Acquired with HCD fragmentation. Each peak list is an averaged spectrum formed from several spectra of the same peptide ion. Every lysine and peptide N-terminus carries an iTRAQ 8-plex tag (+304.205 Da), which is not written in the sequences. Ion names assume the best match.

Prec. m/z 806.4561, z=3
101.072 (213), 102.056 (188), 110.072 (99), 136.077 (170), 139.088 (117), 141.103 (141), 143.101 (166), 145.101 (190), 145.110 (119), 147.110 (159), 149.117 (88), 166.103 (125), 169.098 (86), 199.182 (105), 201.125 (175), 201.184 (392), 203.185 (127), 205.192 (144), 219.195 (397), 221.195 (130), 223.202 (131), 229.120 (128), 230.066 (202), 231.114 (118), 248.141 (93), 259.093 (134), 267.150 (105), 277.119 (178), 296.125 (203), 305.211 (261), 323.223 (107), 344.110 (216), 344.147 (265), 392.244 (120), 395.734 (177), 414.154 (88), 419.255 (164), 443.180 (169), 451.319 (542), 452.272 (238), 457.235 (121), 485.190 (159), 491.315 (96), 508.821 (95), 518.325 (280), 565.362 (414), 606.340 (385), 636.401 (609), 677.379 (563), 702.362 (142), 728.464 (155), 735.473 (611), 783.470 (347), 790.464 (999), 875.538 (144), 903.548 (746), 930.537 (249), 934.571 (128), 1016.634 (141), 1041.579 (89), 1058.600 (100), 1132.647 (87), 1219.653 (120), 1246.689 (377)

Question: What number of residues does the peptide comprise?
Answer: Number of residues: 16.

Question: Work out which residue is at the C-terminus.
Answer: Lysine [K].

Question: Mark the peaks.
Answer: y_1 +K (451.319); y_2 +N (565.362); y_3 +A (636.401); y_4 +F (783.470); y_5 +F (930.537); y_6 +Q (1058.600); b_1 +S (392.244); b_2 +V (491.315); b_3 +D (606.340); b_4 +A (677.379); b_5 +L (790.464); b_6 +L (903.548); b_7 +I (1016.634); b_9 +DD (1246.689); y_6-NH3 (1041.579); internal ID-CO (201.125); internal ID (229.120); internal IDD (344.147); internal LIDD (457.235); imm. Q (101.072); whole tag (305.211)

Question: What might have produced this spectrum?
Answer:
  SVDALLIDDIQFFANK	very strong, 99%